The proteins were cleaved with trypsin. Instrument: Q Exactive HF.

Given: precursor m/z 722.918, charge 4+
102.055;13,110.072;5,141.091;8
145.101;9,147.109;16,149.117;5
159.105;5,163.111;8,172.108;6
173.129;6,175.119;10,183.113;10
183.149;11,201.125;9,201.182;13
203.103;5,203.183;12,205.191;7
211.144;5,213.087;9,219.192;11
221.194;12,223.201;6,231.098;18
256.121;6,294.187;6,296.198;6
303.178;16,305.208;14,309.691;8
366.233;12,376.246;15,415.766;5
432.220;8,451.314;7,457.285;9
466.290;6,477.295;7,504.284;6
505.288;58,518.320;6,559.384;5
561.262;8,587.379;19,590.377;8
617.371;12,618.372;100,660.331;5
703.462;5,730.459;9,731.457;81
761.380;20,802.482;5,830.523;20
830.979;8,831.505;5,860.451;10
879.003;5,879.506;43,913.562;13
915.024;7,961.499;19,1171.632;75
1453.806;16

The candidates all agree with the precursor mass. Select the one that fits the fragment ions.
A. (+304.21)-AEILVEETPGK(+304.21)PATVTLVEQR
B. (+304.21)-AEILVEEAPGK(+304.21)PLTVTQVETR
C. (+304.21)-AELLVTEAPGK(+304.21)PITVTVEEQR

(+304.21)-AELLVTEAPGK(+304.21)PITVTVEEQR, choice C. Series b and y, matched ions: 8 for A, 7 for B and 18 for C.

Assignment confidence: 0.99
Peak assignments: E immonium (102.055) | VT-CO internal (173.129) | y1 (175.119) | VT-H2O internal (183.113) | PI-CO internal (183.149) | VT internal (201.125) | TE-CO internal (203.103) | PI internal (211.144) | TE-H2O internal (213.087) | TE internal (231.098) | y2 (303.178) | b1 (376.246) | y3 (432.220) | a2 (477.295) | b2 (505.288) | y4 (561.262) | PGK(+304.21) internal (587.379) | a3 (590.377) | b3 (618.372) | y5 (660.331) | a4 (703.462) | b4 (731.457) | y6 (761.380) | y11++ (802.482) | b5 (830.523) | y12++ (830.979) | y7 (860.451) | y13++ (879.506) | b6-H2O (913.562) | y14++ (915.024) | y8 (961.499) | y10 (1171.632)